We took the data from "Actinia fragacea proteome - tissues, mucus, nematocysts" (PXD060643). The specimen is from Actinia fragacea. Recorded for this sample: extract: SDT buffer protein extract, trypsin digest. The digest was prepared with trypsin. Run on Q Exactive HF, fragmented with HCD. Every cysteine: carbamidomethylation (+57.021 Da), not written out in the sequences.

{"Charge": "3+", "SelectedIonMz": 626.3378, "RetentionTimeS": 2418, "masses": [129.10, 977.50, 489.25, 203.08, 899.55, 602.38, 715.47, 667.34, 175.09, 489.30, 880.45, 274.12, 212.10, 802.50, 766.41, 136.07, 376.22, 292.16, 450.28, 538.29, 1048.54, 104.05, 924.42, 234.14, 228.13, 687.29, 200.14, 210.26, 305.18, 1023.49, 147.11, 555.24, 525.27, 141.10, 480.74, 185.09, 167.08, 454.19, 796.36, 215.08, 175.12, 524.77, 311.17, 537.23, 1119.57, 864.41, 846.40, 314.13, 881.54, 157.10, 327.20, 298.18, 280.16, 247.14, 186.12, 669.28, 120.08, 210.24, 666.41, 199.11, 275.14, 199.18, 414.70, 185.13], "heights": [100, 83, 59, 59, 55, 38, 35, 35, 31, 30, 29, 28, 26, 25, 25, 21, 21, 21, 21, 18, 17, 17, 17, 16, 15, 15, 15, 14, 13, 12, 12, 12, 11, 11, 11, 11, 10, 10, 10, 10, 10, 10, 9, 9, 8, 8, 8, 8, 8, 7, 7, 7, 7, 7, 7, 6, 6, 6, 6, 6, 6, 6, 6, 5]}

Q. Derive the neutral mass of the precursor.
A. 1875.992 Da = 3 × (m/z − 1.00728).

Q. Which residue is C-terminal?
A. Residue: lysine (K).

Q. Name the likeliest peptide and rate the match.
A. YKPTDGTTNPSLILAASK
Posterior probability: 99%

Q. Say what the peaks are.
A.
  129.10 y1-H2O
  899.55 y9
  602.38 y6
  715.47 y7
  489.30 y5
  802.50 y8
  136.07 immonium Y
  376.22 y4
  292.16 b2
  450.28 y9^2+
  234.14 y2
  305.18 y3
  147.11 y1
  864.41 b8
  846.40 b8-H2O
  314.13 PTD internal
  881.54 y9-H2O
  327.20 KPT internal
  298.18 PSL internal
  280.16 PSL-H2O internal
  275.14 b2-NH3
Likely interfering peptide: MAAPNVETYVR/2 at m/z 625.81, with y1 175.12, b2 203.08, b3 274.12, y4 538.29, y5 667.34, y6 766.41, y7 880.45, y8 977.50, y9 1048.54, y10 1119.57